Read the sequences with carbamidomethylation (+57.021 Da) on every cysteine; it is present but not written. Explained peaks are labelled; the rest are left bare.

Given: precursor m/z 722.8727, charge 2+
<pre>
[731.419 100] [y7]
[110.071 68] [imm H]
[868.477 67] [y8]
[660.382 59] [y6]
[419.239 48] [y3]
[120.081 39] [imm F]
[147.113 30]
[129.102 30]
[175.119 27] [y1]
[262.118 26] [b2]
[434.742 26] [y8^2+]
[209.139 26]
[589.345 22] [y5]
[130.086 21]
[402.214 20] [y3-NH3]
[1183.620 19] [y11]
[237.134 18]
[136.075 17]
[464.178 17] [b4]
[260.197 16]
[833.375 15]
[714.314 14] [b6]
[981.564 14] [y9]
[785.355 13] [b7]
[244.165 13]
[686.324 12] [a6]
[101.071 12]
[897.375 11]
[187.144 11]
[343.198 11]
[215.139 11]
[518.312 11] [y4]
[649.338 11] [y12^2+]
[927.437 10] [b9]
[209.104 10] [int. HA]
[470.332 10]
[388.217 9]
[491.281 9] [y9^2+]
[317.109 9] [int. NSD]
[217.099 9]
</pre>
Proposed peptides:
1) FNSDLHAAAVPFR (prob. 99%)
Formula: C66H97N19O18
Calculated mass: 1443.7259 Da
Matched intensity: 71%
Bond coverage: 10 of 12
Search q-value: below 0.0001
Source protein: Apolipoprotein Bb, tandem duplicate 1 isoform X1 (apobb.1, A0A8M2B7H0)
Species: Danio rerio
Order not shown by the fragments: S3-D4, P11-F12

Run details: This one is from Danio rerio. The sample: material: whole brain homogenate. The proteins were cleaved with trypsin. The peptides were measured on Q Exactive.